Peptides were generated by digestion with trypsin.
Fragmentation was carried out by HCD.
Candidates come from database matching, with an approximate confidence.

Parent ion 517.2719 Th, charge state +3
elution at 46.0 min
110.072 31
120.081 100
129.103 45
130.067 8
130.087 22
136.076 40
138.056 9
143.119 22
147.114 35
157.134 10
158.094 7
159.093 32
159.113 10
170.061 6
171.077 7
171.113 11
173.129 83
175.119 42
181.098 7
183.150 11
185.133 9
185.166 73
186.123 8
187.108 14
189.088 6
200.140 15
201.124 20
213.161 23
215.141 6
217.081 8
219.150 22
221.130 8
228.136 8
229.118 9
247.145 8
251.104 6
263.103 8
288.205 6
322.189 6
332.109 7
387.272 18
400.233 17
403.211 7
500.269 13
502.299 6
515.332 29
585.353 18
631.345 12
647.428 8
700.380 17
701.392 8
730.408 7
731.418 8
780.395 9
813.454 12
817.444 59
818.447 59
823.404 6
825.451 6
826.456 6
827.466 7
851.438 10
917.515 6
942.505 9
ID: VFFDVEIDGKPAGR 0.99
Mods: none; Calculated monoisotopic mass: 1548.7936 Da; Precursor error: +0.1 ppm; Matched intensity: 22%; Neutral mass: 1548.794 Da; Stretches of unproven order: V1-F2, F3-V5, G9-K10, P11-G13
Fragment ions:
120.08	imm F
175.12	y1
219.15	a2
585.35	y6
700.38	y7
400.23	y4
813.45	y8
942.51	y9
247.15	b2
158.09	y1-NH3